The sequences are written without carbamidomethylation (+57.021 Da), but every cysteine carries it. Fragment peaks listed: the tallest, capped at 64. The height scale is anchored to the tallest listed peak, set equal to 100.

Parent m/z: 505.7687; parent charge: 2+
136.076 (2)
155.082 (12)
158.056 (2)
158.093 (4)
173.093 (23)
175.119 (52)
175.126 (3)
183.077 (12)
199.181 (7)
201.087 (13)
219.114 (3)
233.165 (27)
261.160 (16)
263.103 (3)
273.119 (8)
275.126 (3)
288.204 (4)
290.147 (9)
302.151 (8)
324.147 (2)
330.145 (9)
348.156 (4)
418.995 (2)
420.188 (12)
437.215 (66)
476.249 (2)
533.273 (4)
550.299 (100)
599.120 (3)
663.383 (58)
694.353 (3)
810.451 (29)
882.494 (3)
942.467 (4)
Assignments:
ion	m/z
y1-NH3	158.093
a2	173.093
y1	175.119
b2-H2O	183.077
b2	201.087
AF internal	219.114
FL-CO internal	233.165
FL internal	261.160
FD internal	263.103
y2-NH3	273.119
y2	290.147
b3-H2O	330.145
b3	348.156
y3-NH3	420.188
y3	437.215
y4-NH3	533.273
y4	550.299
y5	663.383
y6	810.451
Top candidate: EAFLLFDR
Probability correct: 99%
Mods: none | Theoretical neutral mass: 1009.5233 Da | Precursor error: -0.4 ppm | Cleavages seen: 6 of 7 | Observed mass: 1009.523 Da

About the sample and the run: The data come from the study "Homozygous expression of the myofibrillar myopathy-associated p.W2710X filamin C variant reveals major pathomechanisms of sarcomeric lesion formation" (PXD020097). The sample is from Mus musculus. Laser microdissection of type I and II soleus fiber sarcoplasm; formic acid lysis, reduction/alkylation, tryptic digestion; ~200 ng peptides on UltiMate 3000 nano LC coupled to Q Exactive, label-free DDA; Mascot search, spectral counting. Sample details: material: soleus muscle fiber sarcoplasm, laser-microdissected; extract: tryptic digest. Peptides were generated by digestion with trypsin. What were the spectra measured on? Q Exactive.